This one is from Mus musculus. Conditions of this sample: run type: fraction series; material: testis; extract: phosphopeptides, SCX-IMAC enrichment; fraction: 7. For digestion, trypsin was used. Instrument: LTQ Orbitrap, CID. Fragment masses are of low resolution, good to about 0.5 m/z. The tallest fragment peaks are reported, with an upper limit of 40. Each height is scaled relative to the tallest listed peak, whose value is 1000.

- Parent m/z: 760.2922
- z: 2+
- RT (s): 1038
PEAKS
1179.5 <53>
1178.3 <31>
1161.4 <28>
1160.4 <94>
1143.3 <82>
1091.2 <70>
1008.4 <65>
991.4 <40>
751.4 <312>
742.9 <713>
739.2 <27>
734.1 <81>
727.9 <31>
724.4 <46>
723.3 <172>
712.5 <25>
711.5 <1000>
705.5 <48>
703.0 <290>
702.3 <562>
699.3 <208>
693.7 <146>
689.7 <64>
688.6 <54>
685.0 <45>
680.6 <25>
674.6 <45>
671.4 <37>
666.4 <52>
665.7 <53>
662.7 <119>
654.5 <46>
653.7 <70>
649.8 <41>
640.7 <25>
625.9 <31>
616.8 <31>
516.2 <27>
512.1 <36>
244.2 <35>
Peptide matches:
1. NGGMRNS(ph)PNTS(ph)PK 0.75
2. NGGMRNS(ph)PNT(ph)SPK 0.25
Species: Mus musculus
Fragment annotation under the best match:
y2+ 244.2
y4+ 512.1
y6+ 723.3
y9+ 1160.4
y12++ 703.0
b5+ 516.2
b9+ 1008.4
y9-NH3+ 1143.3
y11-H3PO4++ 625.9
b7-H3PO4+ 699.3
b9-NH3+ 991.4
b10-H2O+ 1091.2
b11-H3PO4+ 1178.3
prec-H3PO4++ 711.5
prec-H2O++ 751.4
y6+ M+1 724.4
y9+ M+1 1161.4